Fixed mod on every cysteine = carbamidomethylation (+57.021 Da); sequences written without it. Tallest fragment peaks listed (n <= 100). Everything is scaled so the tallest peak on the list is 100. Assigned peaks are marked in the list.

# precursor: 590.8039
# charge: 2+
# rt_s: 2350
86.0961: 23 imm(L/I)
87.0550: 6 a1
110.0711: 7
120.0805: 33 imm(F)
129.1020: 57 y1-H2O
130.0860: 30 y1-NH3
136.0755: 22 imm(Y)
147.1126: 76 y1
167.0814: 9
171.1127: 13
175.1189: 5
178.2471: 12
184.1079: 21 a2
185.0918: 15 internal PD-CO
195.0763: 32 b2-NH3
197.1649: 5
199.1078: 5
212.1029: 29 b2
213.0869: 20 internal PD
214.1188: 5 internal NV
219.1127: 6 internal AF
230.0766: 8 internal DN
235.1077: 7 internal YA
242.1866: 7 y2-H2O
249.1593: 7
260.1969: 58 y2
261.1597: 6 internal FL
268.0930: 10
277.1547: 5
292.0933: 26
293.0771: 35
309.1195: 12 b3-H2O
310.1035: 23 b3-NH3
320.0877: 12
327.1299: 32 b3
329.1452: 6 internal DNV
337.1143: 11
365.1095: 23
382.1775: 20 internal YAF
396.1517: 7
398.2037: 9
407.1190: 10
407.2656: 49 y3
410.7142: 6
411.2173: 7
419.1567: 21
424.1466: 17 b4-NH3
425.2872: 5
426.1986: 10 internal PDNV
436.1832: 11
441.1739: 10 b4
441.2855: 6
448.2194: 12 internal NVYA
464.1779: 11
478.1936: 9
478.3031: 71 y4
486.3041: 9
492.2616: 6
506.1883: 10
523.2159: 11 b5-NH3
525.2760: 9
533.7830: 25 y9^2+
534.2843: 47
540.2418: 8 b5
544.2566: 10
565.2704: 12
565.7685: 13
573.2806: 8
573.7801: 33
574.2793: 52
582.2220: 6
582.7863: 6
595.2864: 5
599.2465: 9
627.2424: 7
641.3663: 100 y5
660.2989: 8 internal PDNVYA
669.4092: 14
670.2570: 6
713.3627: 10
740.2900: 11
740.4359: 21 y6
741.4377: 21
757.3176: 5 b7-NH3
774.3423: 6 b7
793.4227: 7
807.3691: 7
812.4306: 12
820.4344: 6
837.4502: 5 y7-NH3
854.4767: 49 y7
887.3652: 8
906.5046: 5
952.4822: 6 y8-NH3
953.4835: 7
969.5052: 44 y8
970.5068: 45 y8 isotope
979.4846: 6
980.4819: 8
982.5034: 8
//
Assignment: NPDNVYAFLK [99%]
Calculated mass: 1179.5924 Da
Precursor error: +0.7 ppm
Cleavages seen: 9 of 9
Stretches of unproven order: none

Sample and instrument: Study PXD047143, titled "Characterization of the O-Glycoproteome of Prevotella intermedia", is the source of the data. Material from Prevotella intermedia ATCC 25611 = DSM 20706 was analysed. Cells lysed and fractionated; SDS-PAGE into 12 gel segments, in-gel trypsin digestion; Dionex UHPLC with Orbitrap Fusion Lumos, FAIMS, HCD/CID/ETD/EThcD. The sample: strain: ATCC 25611. The peptides come from proteins digested with trypsin. Mass spectrometer used: Orbitrap Fusion Lumos.